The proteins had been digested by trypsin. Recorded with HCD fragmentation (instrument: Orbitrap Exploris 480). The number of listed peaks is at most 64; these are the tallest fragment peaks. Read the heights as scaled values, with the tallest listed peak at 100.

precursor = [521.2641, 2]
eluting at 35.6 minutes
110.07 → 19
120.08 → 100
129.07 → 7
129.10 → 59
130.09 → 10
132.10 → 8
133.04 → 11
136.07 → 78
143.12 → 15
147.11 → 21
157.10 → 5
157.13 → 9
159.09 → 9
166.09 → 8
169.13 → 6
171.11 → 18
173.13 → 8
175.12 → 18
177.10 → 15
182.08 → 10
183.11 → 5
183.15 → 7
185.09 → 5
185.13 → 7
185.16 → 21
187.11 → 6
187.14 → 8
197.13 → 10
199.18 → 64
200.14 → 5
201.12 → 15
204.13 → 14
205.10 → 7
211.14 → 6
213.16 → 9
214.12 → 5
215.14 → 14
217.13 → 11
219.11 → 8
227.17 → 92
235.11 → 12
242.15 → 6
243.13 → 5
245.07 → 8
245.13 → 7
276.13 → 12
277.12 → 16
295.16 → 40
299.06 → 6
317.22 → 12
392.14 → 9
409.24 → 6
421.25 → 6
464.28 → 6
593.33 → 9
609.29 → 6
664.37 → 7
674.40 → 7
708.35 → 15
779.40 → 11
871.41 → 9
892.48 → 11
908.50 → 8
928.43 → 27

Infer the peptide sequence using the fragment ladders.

Precursor m/z 521.2641 at 2+ works out to 1040.514 Da neutral mass.

y series, read from the C-terminus, beginning at water plus a proton (19.018):
y1 147.11: +128.09 = K
y2 204.13: +57.02 = G
y3 317.22: +113.09 = L/I
y4 464.28: +147.06 = F
y5 593.33: +129.05 = E
y6 708.35: +115.02 = D
y7 871.41: +163.06 = Y
y8 928.43: +57.02 = G
Mass difference, last y ion to MH+: 113.09 = L/I

With a calculated mass of 1040.518 Da, LGYDEFLGK is the matched peptide. Note that the steps do not separate L from I.

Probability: 0.99
Fragment annotation:
immonium F 120.08
y1-H2O 129.10
y1-NH3 130.09
immonium Y 136.07
a2 143.12
y1 147.11
b2 171.11
y2-NH3 187.11
y2 204.13
y3 317.22
int(DEF) 392.14
y4 464.28
y5 593.33
y6 708.35
y7 871.41
y8 928.43